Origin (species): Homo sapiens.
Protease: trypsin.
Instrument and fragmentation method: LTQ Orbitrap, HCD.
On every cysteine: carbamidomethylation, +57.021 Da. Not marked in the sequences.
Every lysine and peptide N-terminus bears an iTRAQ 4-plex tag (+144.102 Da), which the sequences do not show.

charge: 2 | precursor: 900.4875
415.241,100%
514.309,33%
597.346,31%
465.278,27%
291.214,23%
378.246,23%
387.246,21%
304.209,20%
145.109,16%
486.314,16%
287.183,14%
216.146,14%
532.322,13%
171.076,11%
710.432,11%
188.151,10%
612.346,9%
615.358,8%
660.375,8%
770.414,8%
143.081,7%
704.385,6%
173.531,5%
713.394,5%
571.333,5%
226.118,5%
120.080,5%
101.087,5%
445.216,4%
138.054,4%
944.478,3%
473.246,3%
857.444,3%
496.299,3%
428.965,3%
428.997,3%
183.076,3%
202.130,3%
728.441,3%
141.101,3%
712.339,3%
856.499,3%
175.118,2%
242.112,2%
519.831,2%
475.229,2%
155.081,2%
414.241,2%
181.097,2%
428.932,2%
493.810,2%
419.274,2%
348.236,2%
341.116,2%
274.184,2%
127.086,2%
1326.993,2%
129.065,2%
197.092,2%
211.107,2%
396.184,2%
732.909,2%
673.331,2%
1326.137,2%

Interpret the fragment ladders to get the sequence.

At charge 2+, a precursor m/z of 900.4875 gives a neutral mass of 1798.960 Da.

In the y series, reading runs from the C-terminus and begins at water plus a proton (19.018):
y1 291.214: +272.196 = K(+144.10)
y2 378.246: +87.032 = S
y3 465.278: +87.032 = S
y4 612.346: +147.068 = F
y5 713.394: +101.048 = T
y6 770.414: +57.020 = G
y7 857.444: +87.030 = S
y8 944.478: +87.034 = S
Last y ion to MH+: 855.49 = residues left unassigned

Start at 1.007 (a proton) and follow the b series from the N-terminus:
b1 216.146: +215.139 = A with the terminal +144.10
b2 287.183: +71.037 = A
b3 415.241: +128.058 = Q
b4 514.309: +99.068 = V
b5 615.358: +101.049 = T
b6 728.441: +113.083 = L/I
b7 856.499: +128.058 = Q

AAQVTIQSSGTFSSK, calculated mass 1798.967 Da, is the peptide that was matched. The ladders do not distinguish L from I.

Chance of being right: 99%
Assignments: 291.214 -> y1, 378.246 -> y2, 465.278 -> y3, 612.346 -> y4, 713.394 -> y5, 770.414 -> y6, 857.444 -> y7, 944.478 -> y8, 216.146 -> b1, 287.183 -> b2, 415.241 -> b3, 514.309 -> b4, 615.358 -> b5, 728.441 -> b6, 856.499 -> b7, 274.184 -> y1-NH3, 496.299 -> b4-H2O, 597.346 -> b5-H2O, 710.432 -> b6-H2O, 188.151 -> a1, 387.246 -> a3, 486.314 -> a4, 120.080 -> immonium F, 145.109 -> cleaved tag